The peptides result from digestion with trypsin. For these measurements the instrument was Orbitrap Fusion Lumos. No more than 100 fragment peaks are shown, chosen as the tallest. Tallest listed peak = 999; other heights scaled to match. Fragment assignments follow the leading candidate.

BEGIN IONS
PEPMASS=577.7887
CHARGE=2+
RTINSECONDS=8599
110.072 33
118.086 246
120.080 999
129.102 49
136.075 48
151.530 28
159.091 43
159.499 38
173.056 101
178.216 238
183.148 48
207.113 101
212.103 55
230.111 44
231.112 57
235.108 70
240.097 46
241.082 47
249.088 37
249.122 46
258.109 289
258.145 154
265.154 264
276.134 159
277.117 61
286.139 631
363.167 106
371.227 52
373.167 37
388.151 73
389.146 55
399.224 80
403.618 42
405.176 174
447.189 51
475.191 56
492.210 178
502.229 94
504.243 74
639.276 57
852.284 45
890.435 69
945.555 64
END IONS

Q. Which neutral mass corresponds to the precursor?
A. 1153.563 Da, the result of (m/z minus 1.00728) times 2.

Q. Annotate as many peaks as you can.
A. 118.086: y1 | 265.154: y2 | 173.056: b2 | 286.139: b3 | 399.224: b4 | 504.243: y4-H2O | 258.145: a3 | 371.227: a4 | 207.113: internal SF-CO | 230.111: internal QE-CO | 235.108: internal SF | 240.097: internal QE-H2O | 249.122: internal EF-CO | 258.109: internal QE | 276.134: internal FQ | 277.117: internal EF | 363.167: internal SFQ | 405.176: internal FQE | 492.210: internal SFQE | 120.080: imm F

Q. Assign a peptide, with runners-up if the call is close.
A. {"DGLISFQEFV": "99%"}

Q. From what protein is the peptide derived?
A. Electrogenic aspartate/glutamate antiporter SLC25A13, mitochondrial (SLC25A13, Q9UJS0), residues 70 to 79.

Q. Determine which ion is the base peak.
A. At m/z 120.080: imm F, corresponding to the immonium ion of phenylalanine.

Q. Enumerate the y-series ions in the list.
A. y1 and y2.

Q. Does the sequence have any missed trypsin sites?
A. There are none.